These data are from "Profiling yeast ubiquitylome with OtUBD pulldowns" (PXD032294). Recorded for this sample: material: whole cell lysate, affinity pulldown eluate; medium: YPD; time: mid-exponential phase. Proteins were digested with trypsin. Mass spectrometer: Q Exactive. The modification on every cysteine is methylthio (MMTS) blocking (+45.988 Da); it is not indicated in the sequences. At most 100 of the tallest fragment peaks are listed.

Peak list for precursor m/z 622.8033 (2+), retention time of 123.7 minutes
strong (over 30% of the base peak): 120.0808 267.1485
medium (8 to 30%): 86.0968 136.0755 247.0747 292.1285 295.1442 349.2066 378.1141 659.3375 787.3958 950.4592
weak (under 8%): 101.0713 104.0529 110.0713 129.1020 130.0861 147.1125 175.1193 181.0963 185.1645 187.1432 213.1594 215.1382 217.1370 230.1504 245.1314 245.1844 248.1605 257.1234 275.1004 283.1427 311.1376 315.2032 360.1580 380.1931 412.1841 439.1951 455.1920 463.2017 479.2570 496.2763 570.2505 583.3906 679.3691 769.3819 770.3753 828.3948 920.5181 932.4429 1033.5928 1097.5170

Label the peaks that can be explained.
147.1125 [y1+ +K], 248.1605 [y2+ +T], 349.2066 [y3+ +T], 496.2763 [y4+ +F], 659.3375 [y5+ +Y], 787.3958 [y6+ +Q], 950.4592 [y7+ +Y], 1097.5170 [y8+ +F], 295.1442 [b2+ +FF], 129.1020 [y1-H2O+], 130.0861 [y1-NH3+], 230.1504 [y2-H2O+], 769.3819 [y6-H2O+], 770.3753 [y6-NH3+], 932.4429 [y7-H2O+], 267.1485 [a2+], 283.1427 [FY-CO internal], 292.1285 [YQ internal], 311.1376 [FY internal], 412.1841 [YFT internal], 439.1951 [FYQ internal], 455.1920 [YQY internal], 101.0713 [Imm-Q], 120.0808 [Imm-F], 136.0755 [Imm-Y]

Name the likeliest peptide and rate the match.
FFYQYFTTK, 99%

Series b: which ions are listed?
b2.

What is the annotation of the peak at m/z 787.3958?
Ion: y6+. m/z: 787.3958. Corresponds to the last 6 residues (QYFTTK), charge 1+.